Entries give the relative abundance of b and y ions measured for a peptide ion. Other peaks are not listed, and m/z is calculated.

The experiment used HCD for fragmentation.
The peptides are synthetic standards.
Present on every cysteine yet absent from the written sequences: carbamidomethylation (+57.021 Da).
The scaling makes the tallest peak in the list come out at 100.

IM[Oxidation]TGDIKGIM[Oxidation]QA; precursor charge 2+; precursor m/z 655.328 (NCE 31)
218.114;26 y2
261.127;62 b2
362.174;13 b3
365.149;20 y3
534.223;23 b5
663.349;24 y6
776.433;24 y7
832.423;28 b8
891.460;11 y8
948.482;41 y9
1049.530;100 y10
1092.543;11 b10

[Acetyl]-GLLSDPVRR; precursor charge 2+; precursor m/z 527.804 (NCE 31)
175.119;8 y1
213.123;5 b2
264.174;100 y4++
321.688;1 y5++
326.207;4 b3
365.204;1 y6++
413.239;1 b4
421.746;2 y7++
527.341;4 y4
729.400;1 y6
880.489;2 b8

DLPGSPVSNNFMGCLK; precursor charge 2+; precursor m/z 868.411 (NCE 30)
147.113;5 y1
229.118;5 b2
260.197;4 y2
383.193;2 b4
420.228;4 y3
470.225;4 b5
477.249;10 y4
608.289;7 y5
633.802;26 y11++
677.318;6 y12++
754.355;100 y14++
755.358;6 y6
810.897;1 y15++
869.401;5 y7
983.444;6 y8
1070.476;20 y9
1169.544;4 y10
1266.597;28 y11
1353.629;2 y12
1410.650;4 y13

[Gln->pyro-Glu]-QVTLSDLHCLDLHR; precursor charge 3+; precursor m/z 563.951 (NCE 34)
175.119;18 y1
211.108;6 b2
213.135;2 y3++
312.155;20 b3
425.262;20 y3
475.735;44 y7++
512.271;2 b5
532.277;28 y8++
540.289;13 y4
589.790;18 y9++
633.306;100 y10++
653.373;17 y5
689.837;27 b12++
740.383;12 b7
813.404;47 y6
950.463;15 y7
1265.606;2 y10

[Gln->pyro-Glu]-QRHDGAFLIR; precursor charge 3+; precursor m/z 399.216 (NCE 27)
175.119;20 y1
201.147;4 y3++
203.103;12 b3++
260.617;44 b4++
268.140;8 b2
274.681;16 y4++
288.203;54 y2
289.128;100 b5++
324.646;33 b6++
398.180;9 b7++
401.287;98 y3
405.199;12 b3
454.722;2 b8++
464.754;1 y8++
520.226;9 b4
548.355;83 y4
577.248;33 b5
619.393;15 y5
648.285;56 b6
676.414;16 y6
791.441;4 y7
795.353;12 b7
908.437;2 b8

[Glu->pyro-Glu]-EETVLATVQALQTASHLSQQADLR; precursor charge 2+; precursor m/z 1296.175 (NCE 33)
175.119;11 y1
288.203;69 y2
342.130;12 b3
403.230;7 y3
441.198;100 b4
474.267;9 y4
554.282;76 b5
602.326;10 y5
625.319;39 b6
663.842;1 y12++
726.367;18 b7
727.871;2 y13++
730.384;8 y6
784.413;4 y14++
817.416;32 y7
819.932;5 y15++
825.435;5 b8
883.961;8 y16++
930.500;17 y8
931.486;7 b18++
933.495;7 y17++
953.494;1 b9
984.019;10 y18++
1019.537;8 y19++
1024.531;20 b10
1067.559;19 y9
1076.079;6 y20++
1125.614;2 y21++
1137.615;3 b11
1154.591;24 y10
1176.138;1 y22++
1225.628;21 y11
1265.674;1 b12
1326.676;27 y12
1454.735;25 y13
1567.819;16 y14
1638.856;16 y15
1661.849;2 b16
1766.914;18 y16
1774.933;3 b17
1861.965;1 b18
1865.983;5 y17
1967.031;5 y18

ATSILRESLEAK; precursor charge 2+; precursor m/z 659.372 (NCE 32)
147.113;40 y1
173.092;9 b2
218.150;77 y2
260.124;2 b3
347.193;9 y3
373.208;3 b4
429.738;3 b8++
460.277;4 y4
473.272;1 y8++
486.292;2 b5
529.814;3 y9++
547.309;3 y5
550.801;3 b10++
573.330;14 y10++
623.854;10 y11++
642.393;5 b6
676.351;4 y6
771.436;6 b7
832.452;7 y7
858.468;11 b8
945.536;13 y8
971.552;26 b9
1058.620;3 y9
1100.595;100 b10
1145.652;16 y10
1171.632;35 b11
1246.700;1 y11

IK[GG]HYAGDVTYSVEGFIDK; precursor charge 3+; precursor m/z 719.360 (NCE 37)
147.113;74 y1
262.140;94 y2
356.229;15 b2
375.224;75 y3
450.222;68 b7++
493.288;45 b3
522.292;24 y4
579.314;87 y5
656.351;29 b4
708.356;100 y6
727.389;25 b5
807.425;56 y7
894.457;97 y8
899.437;71 b7
998.505;37 b8
1057.520;38 y9
1099.553;20 b9
1158.568;18 y10

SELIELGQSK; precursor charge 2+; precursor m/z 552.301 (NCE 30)
147.113;4 y1
217.082;100 b2
234.145;10 y2
330.166;55 b3
362.203;3 y3
387.721;1 y7++
419.225;32 y4
443.250;6 b4
444.263;3 y8++
532.309;38 y5
572.293;4 b5
661.352;92 y6
774.436;67 y7
887.520;50 y8